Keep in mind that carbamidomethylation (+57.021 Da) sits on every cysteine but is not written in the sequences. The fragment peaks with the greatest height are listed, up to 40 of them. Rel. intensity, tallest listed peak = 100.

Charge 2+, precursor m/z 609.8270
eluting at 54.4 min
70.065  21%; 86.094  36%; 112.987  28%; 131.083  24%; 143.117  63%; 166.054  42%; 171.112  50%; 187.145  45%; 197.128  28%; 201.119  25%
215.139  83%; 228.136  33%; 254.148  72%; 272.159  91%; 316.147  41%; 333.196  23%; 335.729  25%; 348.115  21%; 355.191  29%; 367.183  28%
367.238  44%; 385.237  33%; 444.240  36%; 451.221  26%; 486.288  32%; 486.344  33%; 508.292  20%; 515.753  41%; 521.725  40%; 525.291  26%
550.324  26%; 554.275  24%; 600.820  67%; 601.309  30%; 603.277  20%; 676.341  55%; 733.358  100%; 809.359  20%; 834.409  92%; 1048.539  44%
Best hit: AVTLTGPGAFER
Confidence: confident, 99%
Chemical formula: C54H87N15O17
Monoisotopic mass: 1217.6404 Da
Share of listed intensity explained: 66%
Bond coverage: 6 of 11
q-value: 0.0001
Observed mass: 1217.639 Da
Explained peaks:
70.065  21% <imm(P)>; 86.094  36% <imm(L/I)>; 112.987  28% <unassigned>; 131.083  24% <unassigned>; 143.117  63% <a2>; 166.054  42% <unassigned>; 171.112  50% <b2>; 187.145  45% <internal TL-CO>; 197.128  28% <internal TL-H2O>; 201.119  25% <unassigned>
215.139  83% <internal TL>; 228.136  33% <unassigned>; 254.148  72% <b3-H2O>; 272.159  91% <b3>; 316.147  41% <unassigned>; 333.196  23% <unassigned>; 335.729  25% <unassigned>; 348.115  21% <unassigned>; 355.191  29% <unassigned>; 367.183  28% <y7++>
367.238  44% <b4-H2O>; 385.237  33% <b4>; 444.240  36% <unassigned>; 451.221  26% <y3>; 486.288  32% <b5>; 486.344  33% <unassigned>; 508.292  20% <unassigned>; 515.753  41% <unassigned>; 521.725  40% <unassigned>; 525.291  26% <b6-H2O>
550.324  26% <unassigned>; 554.275  24% <unassigned>; 600.820  67% <p-H2O++>; 601.309  30% <p-NH3++>; 603.277  20% <unassigned>; 676.341  55% <y6>; 733.358  100% <y7>; 809.359  20% <unassigned>; 834.409  92% <y8>; 1048.539  44% <y10>

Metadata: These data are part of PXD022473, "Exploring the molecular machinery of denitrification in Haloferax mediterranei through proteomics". The sample was obtained from Haloferax mediterranei ATCC 33500. Sample details: strain: R-4 (ATCC 33500); material: membrane fraction (detergent micelles); genotype: wild type; treatment: anaerobic with 50 mM nitrate (denitrifying); time: 6 days anaerobic incubation; medium: 20% salt water with 0.5% yeast extract; extract: Triton X-100 solubilised membrane proteins; method: reversed-phase peptide LC, positive ESI QTOF, Auto MS/MS. Protease for the digest: trypsin. The fragmentation method was CID.